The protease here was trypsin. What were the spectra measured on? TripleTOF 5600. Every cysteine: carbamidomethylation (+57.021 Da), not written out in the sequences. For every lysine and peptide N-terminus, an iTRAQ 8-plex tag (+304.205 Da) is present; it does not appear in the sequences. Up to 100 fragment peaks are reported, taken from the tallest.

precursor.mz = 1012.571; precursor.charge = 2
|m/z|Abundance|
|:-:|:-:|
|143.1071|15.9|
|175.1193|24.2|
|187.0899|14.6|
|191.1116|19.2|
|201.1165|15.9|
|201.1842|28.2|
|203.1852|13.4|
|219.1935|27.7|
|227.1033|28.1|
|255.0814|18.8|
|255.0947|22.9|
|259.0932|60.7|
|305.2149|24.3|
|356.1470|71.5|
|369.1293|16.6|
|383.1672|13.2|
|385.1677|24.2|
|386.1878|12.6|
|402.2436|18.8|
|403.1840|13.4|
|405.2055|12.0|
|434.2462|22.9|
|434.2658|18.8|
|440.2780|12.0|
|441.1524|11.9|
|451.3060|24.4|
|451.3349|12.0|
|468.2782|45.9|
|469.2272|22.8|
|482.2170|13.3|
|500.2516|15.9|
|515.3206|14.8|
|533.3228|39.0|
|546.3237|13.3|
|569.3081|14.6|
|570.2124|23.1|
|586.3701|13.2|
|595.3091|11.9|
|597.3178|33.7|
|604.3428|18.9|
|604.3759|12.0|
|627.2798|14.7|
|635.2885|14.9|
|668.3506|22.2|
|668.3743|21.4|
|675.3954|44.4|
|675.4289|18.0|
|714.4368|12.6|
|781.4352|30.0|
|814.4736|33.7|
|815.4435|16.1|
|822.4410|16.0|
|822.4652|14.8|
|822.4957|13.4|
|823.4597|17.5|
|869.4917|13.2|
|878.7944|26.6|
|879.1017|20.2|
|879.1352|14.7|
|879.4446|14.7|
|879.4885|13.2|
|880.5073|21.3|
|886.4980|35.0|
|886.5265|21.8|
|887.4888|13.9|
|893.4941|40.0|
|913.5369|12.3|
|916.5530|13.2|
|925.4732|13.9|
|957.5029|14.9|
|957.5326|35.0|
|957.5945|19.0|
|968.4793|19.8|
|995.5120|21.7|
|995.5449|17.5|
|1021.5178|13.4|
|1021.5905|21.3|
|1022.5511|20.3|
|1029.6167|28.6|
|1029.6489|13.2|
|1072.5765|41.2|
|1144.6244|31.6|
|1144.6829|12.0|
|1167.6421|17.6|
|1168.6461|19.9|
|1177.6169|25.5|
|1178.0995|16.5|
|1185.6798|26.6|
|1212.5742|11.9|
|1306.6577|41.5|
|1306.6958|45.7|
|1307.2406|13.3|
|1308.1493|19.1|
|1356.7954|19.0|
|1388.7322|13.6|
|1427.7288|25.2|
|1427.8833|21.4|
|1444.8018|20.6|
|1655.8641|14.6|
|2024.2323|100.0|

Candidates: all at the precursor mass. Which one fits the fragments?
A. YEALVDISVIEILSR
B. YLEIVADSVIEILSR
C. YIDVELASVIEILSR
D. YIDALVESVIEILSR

A, namely YEALVDISVIEILSR.

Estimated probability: 99%
Interpreted peaks: 175.1193 y1, 305.2149 cleaved tag, 440.2780 a1, 468.2782 b1, 515.3206 y9 2+, 569.3081 a2, 597.3178 b2, 668.3506 b3, 714.4368 y13 2+, 781.4352 b4, 880.5073 b5, 916.5530 y8, 995.5449 b6, 1029.6167 y9, 1144.6829 y10, 1177.6169 b8-H2O, 1356.7954 y12, 1427.8833 y13